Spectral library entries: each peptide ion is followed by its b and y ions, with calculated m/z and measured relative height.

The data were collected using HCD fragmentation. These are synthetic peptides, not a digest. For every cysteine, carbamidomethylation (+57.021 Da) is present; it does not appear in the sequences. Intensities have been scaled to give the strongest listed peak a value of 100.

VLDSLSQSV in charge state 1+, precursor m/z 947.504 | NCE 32
118.0863 8 y1
205.1183 11 y2
213.1598 53 b2
328.1867 52 b3
333.1768 16 y3
415.2187 100 b4
420.2089 15 y4
528.3028 27 b5
533.2930 4 y5
615.3348 15 b6
620.3250 3 y6
743.3934 9 b7
830.4254 7 b8

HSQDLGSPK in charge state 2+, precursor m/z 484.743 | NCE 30
147.1128 48 y1
225.0982 49 b2
244.1656 100 y2
468.1837 10 b4
501.3031 30 y5
581.2678 8 b5
638.2892 8 b6
725.3213 42 b7
744.3887 32 y7
831.4207 89 y8

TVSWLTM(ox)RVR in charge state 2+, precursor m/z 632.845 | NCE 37
175.1190 100 y1
201.1234 99 b2
274.1874 16 y2
288.1554 36 b3
396.2314 4 y6^2
430.2885 8 y3
474.2347 4 b4
532.7871 13 y8^2
582.3214 4 y9^2
678.3716 4 y5
791.4556 4 y6
1064.5670 5 y8

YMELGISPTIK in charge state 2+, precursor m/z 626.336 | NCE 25
147.1128 5 y1
260.1969 2 y2
295.1111 54 b2
358.2211 1 y7^2
361.2445 1 y3
414.7631 1 y8^2
424.1537 59 b3
458.2973 17 y4
479.2844 2 y9^2
537.2377 13 b4
544.8046 4 y10^2
545.3293 40 y5
594.2592 6 b5
658.4134 17 y6
707.3433 4 b6
715.4349 100 y7
794.3753 2 b7
828.5189 52 y8
957.5615 82 y9
992.4758 1 b9
1088.6021 7 y10
1105.5598 1 b10